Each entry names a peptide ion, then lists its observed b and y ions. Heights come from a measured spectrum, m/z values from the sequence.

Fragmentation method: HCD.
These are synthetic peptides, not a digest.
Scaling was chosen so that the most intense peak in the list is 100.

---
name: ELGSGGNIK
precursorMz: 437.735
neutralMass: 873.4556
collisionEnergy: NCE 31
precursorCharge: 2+
mz: [147.113,243.134,244.645,260.197,288.161,300.155,374.240,488.283,501.230,575.315,632.336,728.357]
rel: [100,35,1,12,2,26,30,61,13,25,10,31]
annotation: ["y1","b2","y5^2+","y2","y6^2+","b3","y3","y5","b6","y6","y7","b8"]

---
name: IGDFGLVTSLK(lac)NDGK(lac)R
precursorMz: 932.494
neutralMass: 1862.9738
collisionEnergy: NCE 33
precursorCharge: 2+
mz: [171.113,175.119,286.140,432.257,433.208,490.230,547.283,603.314,661.326,702.382,861.442,974.527,1061.559,1162.606,1261.675,1374.759,1431.780,1578.849,1750.897]
rel: [8,16,22,36,5,26,5,9,15,3,23,18,41,100,55,10,22,2,2]
annotation: ["b2","y1","b3","y3","b4","b5","y4","b6","y5","b7","y6","y7","y8","y9","y10","y11","y12","y13","y15"]

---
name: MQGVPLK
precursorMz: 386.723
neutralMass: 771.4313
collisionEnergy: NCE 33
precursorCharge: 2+
mz: [147.113,260.106,260.197,317.128,357.250,416.196,456.318,513.340,641.398]
rel: [40,10,22,10,100,2,3,17,6]
annotation: ["y1","b2","y2","b3","y3","b4","y4","y5","y6"]

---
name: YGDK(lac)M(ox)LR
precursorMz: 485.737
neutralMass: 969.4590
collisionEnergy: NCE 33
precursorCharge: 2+
mz: [175.119,221.092,288.203,318.181,336.119,375.694,404.205,435.238,536.235,635.354,750.381,807.403]
rel: [24,18,14,4,5,4,4,17,2,22,27,100]
annotation: ["y1","b2","y2","y4^2+","b3","y5^2+","y6^2+","y3","b4","y4","y5","y6"]

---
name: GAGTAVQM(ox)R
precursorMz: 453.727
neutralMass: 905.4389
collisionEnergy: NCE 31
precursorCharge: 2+
mz: [129.066,175.119,186.087,275.144,287.135,310.663,322.154,358.172,389.697,450.213,549.281,620.318,721.366,778.388]
rel: [55,32,30,6,27,7,21,8,1,77,63,100,7,31]
annotation: ["b2","y1","b3","y4^2+","b4","y5^2+","y2","b5","y7^2+","y3","y4","y5","y6","y7"]

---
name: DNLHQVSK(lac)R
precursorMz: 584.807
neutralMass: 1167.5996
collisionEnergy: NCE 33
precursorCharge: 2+
mz: [175.119,230.077,343.161,413.730,462.267,480.220,561.336,608.279,689.394,707.347,826.453]
rel: [40,100,9,45,43,28,70,13,99,7,47]
annotation: ["y1","b2","b3","y6^2+","y3","b4","y4","b5","y5","b6","y6"]

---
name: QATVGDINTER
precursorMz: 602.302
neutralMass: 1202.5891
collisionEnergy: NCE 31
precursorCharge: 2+
mz: [175.119,200.103,301.151,304.162,400.219,405.209,502.754,519.252,632.336,685.352,747.363,804.385,900.442,903.453,1004.501,1075.538]
rel: [66,32,9,5,5,5,3,10,33,2,12,100,1,24,49,15]
annotation: ["y1","b2","b3","y2","b4","y3","y9^2+","y4","y5","b7","y6","y7","b9","y8","y9","y10"]

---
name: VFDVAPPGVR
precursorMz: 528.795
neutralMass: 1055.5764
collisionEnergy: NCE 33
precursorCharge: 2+
mz: [175.119,247.144,263.161,274.187,362.171,428.262,461.239,525.314,596.352,695.420,810.447,957.515]
rel: [27,23,7,4,61,13,2,97,84,40,100,22]
annotation: ["y1","b2","y5^2+","y2","b3","y4","b4","y5","y6","y7","y8","y9"]

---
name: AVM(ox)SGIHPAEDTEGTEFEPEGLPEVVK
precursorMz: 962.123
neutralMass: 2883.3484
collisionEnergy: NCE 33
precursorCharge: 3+
mz: [147.113,171.113,246.181,318.148,345.250,405.180,484.277,571.345,613.280,684.429,706.312,712.345,741.451,821.357,870.493,880.435,938.447,967.546,1009.477,1096.589,1124.504,1225.552,1243.657,1354.594,1411.616,1641.706]
rel: [14,7,7,7,4,3,26,70,3,5,3,10,27,3,10,3,3,100,6,14,9,5,17,12,7,6]
annotation: ["y1","b2","y2","b3","y3","b4","y9^2+","y5","b12^2+","y6","b14^2+","b7","y7","b16^2+","y8","b9","y17^2+","y9","b10","y10","b11","b12","y11","b13","b14","b16"]

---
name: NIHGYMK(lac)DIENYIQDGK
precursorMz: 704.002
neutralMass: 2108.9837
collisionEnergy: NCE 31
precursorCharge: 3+
mz: [147.113,204.134,228.134,319.161,365.193,419.209,447.220,458.721,516.234,572.776,585.278,716.318,723.367,763.364,837.410,844.895,873.406,896.422,916.435,966.453,998.478,1031.462,1079.537,1194.564,1273.588,1387.631,1394.680,1550.694]
rel: [100,39,18,46,19,11,47,7,44,12,40,25,42,2,55,8,11,11,13,48,2,56,4,6,6,7,1,5]
annotation: ["y1","y2","b2","y3","b3","y7^2+","y4","b7^2+","b8^2+","b9^2+","b5","b6","y6","y12^2+","y7","y13^2+","y14^2+","b14^2+","b7","y8","y16^2+","b8","y9","y10","b10","b11","y11","b12"]

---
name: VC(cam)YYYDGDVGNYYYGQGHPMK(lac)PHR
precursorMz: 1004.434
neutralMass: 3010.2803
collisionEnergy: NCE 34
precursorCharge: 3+
mz: [175.119,312.178,409.231,608.804,609.347,740.387,837.440,938.931,974.499,988.465,1031.520,1074.489,1132.003,1159.579,1213.535,1216.600,1379.664,1542.727,1705.790,1819.833,1876.855]
rel: [21,3,57,5,11,5,100,10,14,10,24,5,6,8,3,27,22,17,5,4,5]
annotation: ["y1","y2","y3","y10^2+","y4","y5","y6","y15^2+","y7","y16^2+","y8","y18^2+","y19^2+","y9","y20^2+","y10","y11","y12","y13","y14","y15"]

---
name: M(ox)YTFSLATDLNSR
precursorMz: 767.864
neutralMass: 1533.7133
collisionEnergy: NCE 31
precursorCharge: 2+
mz: [175.119,262.151,311.106,353.180,376.194,412.154,445.241,489.278,559.222,604.305,646.254,694.346,705.353,776.390,830.375,889.474,976.506,1123.574,1159.534,1224.622,1273.577,1387.685]
rel: [50,10,100,3,15,46,7,58,4,45,5,1,68,76,2,60,80,81,1,79,3,5]
annotation: ["y1","y2","b2","y6^2+","y3","b3","y8^2+","y4","b4","y5","b5","y12^2+","y6","y7","b7","y8","y9","y10","b10","y11","b11","y12"]